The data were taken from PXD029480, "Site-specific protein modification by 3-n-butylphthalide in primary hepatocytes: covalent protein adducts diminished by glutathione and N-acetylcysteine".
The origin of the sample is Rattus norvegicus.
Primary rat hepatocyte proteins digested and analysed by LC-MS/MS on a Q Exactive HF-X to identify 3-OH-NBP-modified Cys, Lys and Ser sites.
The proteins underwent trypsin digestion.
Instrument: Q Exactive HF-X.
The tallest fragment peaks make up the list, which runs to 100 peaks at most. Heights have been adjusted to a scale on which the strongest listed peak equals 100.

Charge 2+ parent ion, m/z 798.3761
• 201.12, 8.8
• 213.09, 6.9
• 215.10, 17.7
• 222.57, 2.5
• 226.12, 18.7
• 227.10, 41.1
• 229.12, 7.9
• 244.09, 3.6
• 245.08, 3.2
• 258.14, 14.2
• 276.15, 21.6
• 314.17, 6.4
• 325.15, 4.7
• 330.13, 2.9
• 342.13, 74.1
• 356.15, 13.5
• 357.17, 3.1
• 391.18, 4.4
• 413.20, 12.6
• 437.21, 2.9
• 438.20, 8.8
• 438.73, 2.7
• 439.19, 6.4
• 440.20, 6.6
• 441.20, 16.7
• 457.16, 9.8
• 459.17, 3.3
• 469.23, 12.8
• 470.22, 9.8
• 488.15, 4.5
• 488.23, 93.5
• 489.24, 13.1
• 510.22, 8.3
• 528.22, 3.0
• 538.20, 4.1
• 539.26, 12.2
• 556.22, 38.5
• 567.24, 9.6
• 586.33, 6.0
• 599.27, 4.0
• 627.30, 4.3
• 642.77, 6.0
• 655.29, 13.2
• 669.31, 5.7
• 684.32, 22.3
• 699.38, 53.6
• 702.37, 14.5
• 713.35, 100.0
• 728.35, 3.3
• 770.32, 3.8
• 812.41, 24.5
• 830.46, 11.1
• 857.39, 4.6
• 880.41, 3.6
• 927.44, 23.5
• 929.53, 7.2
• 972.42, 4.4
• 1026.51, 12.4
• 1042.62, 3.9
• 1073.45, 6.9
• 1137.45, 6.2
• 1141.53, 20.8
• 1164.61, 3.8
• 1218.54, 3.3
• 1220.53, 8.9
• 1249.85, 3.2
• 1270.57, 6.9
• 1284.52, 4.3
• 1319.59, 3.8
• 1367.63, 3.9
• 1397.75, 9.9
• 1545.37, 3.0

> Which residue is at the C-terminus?
Lysine, written K.

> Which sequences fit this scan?
- LDPEDVDVPQPDEK (confidence 99%)

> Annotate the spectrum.
201.12 = a2, 215.10 = internal-DV, 226.12 = internal-PQ, 227.10 = internal-PE, 229.12 = b2, 258.14 = y2-H2O, 276.15 = y2, 314.17 = internal-VDV, 330.13 = internal-DVD, 342.13 = internal-DPE, 391.18 = y3, 437.21 = b4-H2O, 438.20 = internal-PQPD, 441.20 = internal-PEDV, 459.17 = internal-EDVD, 470.22 = y4-H2O, 488.23 = y4, 556.22 = internal-PEDVD, 567.24 = internal-PQPDE, 599.27 = y5-NH3, 655.29 = internal-PEDVDV, 669.31 = b6, 684.32 = y12++, 713.35 = y6, 812.41 = y7, 927.44 = y8, 1026.51 = y9, 1141.53 = y10, 1270.57 = y11, 1367.63 = y12